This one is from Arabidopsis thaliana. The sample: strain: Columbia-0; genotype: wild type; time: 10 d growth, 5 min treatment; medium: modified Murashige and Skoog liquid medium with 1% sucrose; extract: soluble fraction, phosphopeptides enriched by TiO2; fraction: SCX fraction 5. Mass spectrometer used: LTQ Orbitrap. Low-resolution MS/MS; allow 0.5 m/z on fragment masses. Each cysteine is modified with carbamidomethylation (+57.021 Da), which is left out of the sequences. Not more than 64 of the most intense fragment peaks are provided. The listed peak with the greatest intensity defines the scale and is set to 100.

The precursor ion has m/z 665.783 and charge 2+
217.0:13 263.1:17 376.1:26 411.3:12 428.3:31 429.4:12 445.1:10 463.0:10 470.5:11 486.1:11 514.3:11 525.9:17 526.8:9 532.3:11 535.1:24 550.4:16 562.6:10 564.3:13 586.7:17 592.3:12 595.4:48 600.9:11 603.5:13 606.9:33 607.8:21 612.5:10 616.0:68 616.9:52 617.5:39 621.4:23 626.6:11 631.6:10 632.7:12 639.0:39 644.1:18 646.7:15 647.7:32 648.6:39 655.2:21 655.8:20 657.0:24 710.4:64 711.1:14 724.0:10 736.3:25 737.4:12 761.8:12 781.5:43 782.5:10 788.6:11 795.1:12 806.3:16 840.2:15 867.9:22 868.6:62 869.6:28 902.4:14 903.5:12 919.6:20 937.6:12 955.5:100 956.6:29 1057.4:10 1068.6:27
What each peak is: 428.3 -> y4, 595.4 -> y5 +S(+79.97), 710.4 -> y6 +D, 781.5 -> y7 +A, 868.6 -> y8 +S, 955.5 -> y9 +S, 1068.6 -> y10 +L, 535.1 -> y10++, 263.1 -> b2 +FD, 376.1 -> b3 +L, 550.4 -> b5 +SS, 621.4 -> b6 +A, 736.3 -> b7 +D, 411.3 -> y4-NH3, 612.5 -> y6-H3PO4, 445.1 -> b4-H2O, 532.3 -> b5-H2O, 902.4 -> b9-H3PO4, 657.0 -> parent-H2O++, 429.4 -> y4 13C, 737.4 -> b7 13C, 782.5 -> y7 13C, 869.6 -> y8 13C, 956.6 -> y9 13C
Peptide matches:
1. FDLSSADS(+79.97)PPSK (prob. 95%)
Chemical formula: C54H84N13O24P | Theoretical neutral mass: 1329.5490 Da | From protein: Protein-tyrosine-phosphatase PTP1 (PTP1, O82656) | Location: 19-30